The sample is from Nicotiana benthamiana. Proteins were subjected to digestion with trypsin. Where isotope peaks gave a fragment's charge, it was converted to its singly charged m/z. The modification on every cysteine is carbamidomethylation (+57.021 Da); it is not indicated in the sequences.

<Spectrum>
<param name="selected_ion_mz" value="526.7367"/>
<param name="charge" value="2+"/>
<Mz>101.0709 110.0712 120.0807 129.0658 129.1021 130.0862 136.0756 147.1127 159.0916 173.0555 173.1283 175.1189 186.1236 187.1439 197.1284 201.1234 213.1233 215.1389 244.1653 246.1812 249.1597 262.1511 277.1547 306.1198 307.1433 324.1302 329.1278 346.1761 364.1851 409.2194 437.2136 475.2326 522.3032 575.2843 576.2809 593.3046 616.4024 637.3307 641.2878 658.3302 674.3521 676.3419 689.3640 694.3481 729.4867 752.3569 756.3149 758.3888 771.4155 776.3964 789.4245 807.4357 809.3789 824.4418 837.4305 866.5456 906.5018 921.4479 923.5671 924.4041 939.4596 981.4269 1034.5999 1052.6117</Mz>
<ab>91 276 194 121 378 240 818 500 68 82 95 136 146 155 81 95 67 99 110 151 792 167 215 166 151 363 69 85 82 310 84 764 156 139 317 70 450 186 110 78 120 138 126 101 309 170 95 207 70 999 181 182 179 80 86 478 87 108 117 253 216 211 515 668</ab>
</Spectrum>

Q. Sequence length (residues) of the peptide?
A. Peptide length = 10 residues.

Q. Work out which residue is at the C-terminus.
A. The residue is arginine (R).

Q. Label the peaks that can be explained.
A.
175.12 y1
262.15 y2
409.22 y3
522.30 y4
637.33 y5
752.36 y6
809.38 y7
924.40 y8
981.43 y9
129.07 b2
101.07 a2
120.08 imm. F

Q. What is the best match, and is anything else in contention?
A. AGN[Deamidated]GDDLFSR
How sure: near certain